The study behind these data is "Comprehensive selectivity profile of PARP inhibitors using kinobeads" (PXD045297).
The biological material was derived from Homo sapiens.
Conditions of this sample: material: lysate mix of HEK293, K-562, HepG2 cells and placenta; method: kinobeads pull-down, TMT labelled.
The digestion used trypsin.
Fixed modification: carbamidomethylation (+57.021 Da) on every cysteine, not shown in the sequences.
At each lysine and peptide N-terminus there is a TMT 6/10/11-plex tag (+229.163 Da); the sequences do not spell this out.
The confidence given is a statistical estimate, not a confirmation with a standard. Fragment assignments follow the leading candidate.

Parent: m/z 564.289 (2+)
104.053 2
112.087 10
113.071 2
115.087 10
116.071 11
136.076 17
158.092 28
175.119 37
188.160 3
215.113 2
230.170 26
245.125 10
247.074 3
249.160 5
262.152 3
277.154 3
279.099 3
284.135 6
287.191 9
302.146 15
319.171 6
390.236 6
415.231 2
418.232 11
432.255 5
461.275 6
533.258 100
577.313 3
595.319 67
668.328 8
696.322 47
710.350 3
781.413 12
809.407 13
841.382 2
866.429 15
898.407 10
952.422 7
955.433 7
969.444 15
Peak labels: 104.053 imm(M), 112.087 imm(R-17), 136.076 imm(Y), 158.092 y1-17, 175.119 y1, 230.170 intact tag, 245.125 y2-17, 247.074 int MD, 249.160 int YL-28, 262.152 y2, 277.154 int YL, 279.099 int DY, 287.191 b1, 302.146 y3-17, 319.171 y3, 390.236 a2, 415.231 y4-17, 418.232 b2, 432.255 y4, 533.258 b3, 577.313 y5-18, 595.319 y5, 668.328 a4, 696.322 b4, 710.350 y6, 781.413 a5, 809.407 b5, 841.382 y7, 866.429 b6
Likeliest peptide: GMDYLGSR - 0.99
Modifications: only the fixed ones
Formula: C45[13C]4H79N12[15N]O15S
Monoisotopic mass: 1126.5644 Da
Explained intensity: 86%
Bonds covered: 7 of 7
Source protein: Tyrosine-protein kinase JAK1 (JAK1, P23458)
Organism: Homo sapiens